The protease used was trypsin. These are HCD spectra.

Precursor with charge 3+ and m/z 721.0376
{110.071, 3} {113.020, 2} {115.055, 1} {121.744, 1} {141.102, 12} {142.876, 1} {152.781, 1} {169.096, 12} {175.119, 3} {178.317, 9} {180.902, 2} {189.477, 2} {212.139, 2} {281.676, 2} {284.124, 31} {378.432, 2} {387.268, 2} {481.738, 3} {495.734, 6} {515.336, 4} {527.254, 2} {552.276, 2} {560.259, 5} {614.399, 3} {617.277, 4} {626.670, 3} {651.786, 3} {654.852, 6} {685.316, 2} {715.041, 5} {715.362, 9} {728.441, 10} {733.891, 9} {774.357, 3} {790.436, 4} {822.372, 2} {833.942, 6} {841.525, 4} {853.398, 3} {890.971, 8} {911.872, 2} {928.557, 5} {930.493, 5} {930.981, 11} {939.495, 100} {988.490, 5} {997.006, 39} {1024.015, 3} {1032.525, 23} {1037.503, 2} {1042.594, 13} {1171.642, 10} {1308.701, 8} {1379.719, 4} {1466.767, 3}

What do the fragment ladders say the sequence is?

The 3+ precursor at m/z 721.0376 corresponds to a neutral mass of 2160.091 Da.

Reading from the C-terminal end, the y series starts at water plus a proton (19.018):
y1 175.119: +156.101 = R
y3 387.268: +212.149 = a gap consistent with L/I + V
y4 515.336: +128.068 = Q
y5 614.399: +99.063 = V
y6 728.441: +114.042 = N
y7 841.525: +113.084 = L/I
y8 928.557: +87.032 = S
y9 1042.594: +114.037 = N
y10 1171.642: +129.048 = E
y11 1308.701: +137.059 = H
y12 1379.719: +71.018 = A
y13 1466.767: +87.048 = S
The gap from the last y ion to the whole peptide (MH+) is 694.33, which corresponds to an unassigned stretch

b ladder as read from the N-terminus, with a proton (1.007) as the base:
b2 169.096: +168.089 = a gap consistent with A + P
b3 284.124: +115.028 = D
b 853.398: +569.274 = an unassigned stretch

Joining the ladders at b 284.124 and y 1466.767: 411.21 = an unassigned stretch

What the steps support is {168.089}D{411.21}SAHENSLNVQ{212.149}R; they leave the rest open. Any L could be I.

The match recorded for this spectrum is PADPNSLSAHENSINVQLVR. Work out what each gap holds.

168.089: PA, 168.090 by calculation
411.21: PNSL, 411.212 by calculation
212.149: LV, 212.152 by calculation
Its calculated mass is 2160.092 Da, and the precursor gives 2160.091.

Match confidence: confident
Peak annotations:
175.119 y1 +R
387.268 y3 +LV
515.336 y4 +Q
614.399 y5 +V
728.441 y6 +N
841.525 y7 +I
928.557 y8 +S
1042.594 y9 +N
1171.642 y10 +E
1308.701 y11 +H
654.852 y11++
1379.719 y12 +A
1466.767 y13 +S
733.891 y13++
790.436 y14++ +L
833.942 y15++ +S
890.971 y16++ +N
939.495 y17++ +P
626.670 y17+++
997.006 y18++ +D
1032.525 y19++ +A
169.096 b2 +PA
284.124 b3 +D
853.398 b9
495.734 b10++ +H
560.259 b11++ +E
617.277 b12++ +N
774.357 b15++ +SIN
930.493 y17-H2O++
930.981 y17-NH3++
988.490 y18-NH3++
1024.015 y19-NH3++
651.786 b13-H2O++
141.102 a2
715.041 precursor-H2O+++
715.362 precursor-NH3+++
110.071 Imm-H